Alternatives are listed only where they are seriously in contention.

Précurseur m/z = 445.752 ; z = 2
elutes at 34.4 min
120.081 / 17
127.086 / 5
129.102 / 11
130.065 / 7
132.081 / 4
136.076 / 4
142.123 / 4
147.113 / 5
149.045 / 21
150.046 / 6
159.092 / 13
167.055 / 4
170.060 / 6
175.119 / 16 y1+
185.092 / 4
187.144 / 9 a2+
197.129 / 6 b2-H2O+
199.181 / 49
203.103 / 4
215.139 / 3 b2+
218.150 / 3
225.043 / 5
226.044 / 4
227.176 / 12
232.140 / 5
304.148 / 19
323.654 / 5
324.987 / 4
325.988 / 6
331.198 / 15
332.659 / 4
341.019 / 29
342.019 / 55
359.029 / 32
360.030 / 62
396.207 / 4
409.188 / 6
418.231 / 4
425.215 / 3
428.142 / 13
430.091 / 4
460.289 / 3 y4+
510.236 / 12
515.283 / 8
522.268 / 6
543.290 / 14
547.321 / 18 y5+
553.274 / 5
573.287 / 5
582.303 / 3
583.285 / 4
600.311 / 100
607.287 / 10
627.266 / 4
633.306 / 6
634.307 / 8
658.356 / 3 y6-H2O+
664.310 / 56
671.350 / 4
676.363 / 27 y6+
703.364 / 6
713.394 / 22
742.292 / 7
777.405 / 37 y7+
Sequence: ITESTIAR
Certainty: 90%
Monoisotopic mass: 889.4869 Da
Bonds covered: 5 of 7
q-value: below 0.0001
Protein match: Decaprenyl diphosphate synthase (uppS, P9WFF7)
Residues: 222-229
Observed mass: 889.489 Da
Order not shown by the fragments: T5-A7
Likely interfering peptide: ILGPTSM[+15.9949]R, 2+, precursor 445.74. Ions: b2+ 227.18, y3+ 409.19, y4+ 510.24, y5+ 607.29, y6+ 664.31

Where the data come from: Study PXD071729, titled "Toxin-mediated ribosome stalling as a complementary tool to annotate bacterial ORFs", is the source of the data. Organism of origin: Mycobacterium tuberculosis H37Rv. Protein digestion was performed with trypsin. Run on Orbitrap Eclipse.